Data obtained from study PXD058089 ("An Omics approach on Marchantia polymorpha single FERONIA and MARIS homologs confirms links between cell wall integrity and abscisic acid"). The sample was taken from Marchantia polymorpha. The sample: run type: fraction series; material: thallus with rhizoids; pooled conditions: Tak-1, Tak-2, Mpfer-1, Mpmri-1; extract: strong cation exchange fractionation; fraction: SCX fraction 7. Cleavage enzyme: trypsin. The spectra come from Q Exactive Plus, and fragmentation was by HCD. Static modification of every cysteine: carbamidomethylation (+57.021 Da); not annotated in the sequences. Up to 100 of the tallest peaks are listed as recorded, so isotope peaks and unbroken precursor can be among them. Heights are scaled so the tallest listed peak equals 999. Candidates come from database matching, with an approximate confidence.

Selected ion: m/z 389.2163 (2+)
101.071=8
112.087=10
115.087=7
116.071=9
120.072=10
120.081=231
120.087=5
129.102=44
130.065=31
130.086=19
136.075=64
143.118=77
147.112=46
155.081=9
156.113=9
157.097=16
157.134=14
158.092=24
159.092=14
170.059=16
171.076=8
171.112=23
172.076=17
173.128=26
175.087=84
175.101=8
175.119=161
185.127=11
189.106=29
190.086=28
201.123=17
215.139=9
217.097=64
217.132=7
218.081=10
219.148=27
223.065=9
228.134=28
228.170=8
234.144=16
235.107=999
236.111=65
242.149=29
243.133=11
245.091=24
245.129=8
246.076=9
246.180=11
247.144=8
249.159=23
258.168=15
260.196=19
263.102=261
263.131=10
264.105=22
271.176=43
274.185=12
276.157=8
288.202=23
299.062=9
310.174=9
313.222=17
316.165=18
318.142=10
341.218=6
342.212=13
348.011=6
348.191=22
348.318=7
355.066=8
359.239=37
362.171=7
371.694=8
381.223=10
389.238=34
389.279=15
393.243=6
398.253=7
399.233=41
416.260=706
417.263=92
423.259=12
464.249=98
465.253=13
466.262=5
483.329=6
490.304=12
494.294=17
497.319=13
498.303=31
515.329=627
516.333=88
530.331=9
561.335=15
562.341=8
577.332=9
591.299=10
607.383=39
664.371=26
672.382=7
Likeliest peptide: DFVGALR (99%)
Molecular formula: C35H56N10O10
Backbone bonds with an ion: 5 of 6
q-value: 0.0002
Residues the ladder does not order: D1-F2
Ions assigned: y1 at 175.119, y2 at 288.202, y3 at 359.239, y4 at 416.260, y5 at 515.329, y5 2+ at 258.168, b2 at 263.102, b3 at 362.171, y1-NH3 at 158.092, y2-NH3 at 271.176, y3-NH3 at 342.212, y4-H2O at 398.253, y4-NH3 at 399.233, y5-NH3 at 498.303, b2-H2O at 245.091, a2 at 235.107, int VG-CO at 129.102, int VG at 157.097, int AL-CO at 157.134, int AL at 185.127, int FV-CO at 219.148, int VGA at 228.134, int GAL at 242.149, int FV at 247.144, int VGAL at 341.218, immonium R-NH3 at 112.087, immonium F at 120.081, a2 M+1 at 236.111, b2 M+1 at 264.105, y4 M+1 at 417.263, y5 M+1 at 516.333